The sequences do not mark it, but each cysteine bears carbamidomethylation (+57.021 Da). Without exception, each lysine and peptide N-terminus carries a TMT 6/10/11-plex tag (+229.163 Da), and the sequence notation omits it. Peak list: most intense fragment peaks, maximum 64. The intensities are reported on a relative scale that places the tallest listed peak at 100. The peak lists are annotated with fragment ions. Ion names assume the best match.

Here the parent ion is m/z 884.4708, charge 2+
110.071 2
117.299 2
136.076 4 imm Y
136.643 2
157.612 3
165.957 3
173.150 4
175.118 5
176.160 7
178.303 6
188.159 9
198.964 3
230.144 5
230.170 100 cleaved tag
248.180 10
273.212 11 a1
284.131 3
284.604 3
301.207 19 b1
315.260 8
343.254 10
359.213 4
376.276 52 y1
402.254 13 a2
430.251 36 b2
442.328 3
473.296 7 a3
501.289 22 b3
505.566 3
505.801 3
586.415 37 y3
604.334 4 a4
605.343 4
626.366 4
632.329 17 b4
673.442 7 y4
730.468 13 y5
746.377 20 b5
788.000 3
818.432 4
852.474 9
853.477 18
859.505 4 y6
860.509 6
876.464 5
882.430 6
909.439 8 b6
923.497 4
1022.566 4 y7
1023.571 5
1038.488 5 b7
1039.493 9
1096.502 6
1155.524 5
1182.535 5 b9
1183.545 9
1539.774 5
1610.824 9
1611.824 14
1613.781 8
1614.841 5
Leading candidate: AEAMNYEGSPIK (confidence 99%)
Calculated mass: 1766.9279 Da | Precursor error: -0.5 ppm | Matched intensity: 62% | Cleavages seen: 10 of 11 | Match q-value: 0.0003 | Observed mass: 1766.927 Da | Order not fixed by the main ion series: P10-I11

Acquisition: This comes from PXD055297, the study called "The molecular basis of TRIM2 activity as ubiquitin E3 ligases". Species in the dataset: Homo sapiens and Mus musculus. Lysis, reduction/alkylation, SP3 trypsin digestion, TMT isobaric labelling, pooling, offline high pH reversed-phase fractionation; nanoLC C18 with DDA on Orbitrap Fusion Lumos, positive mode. Proteolytic enzyme: trypsin. Fragmented using HCD.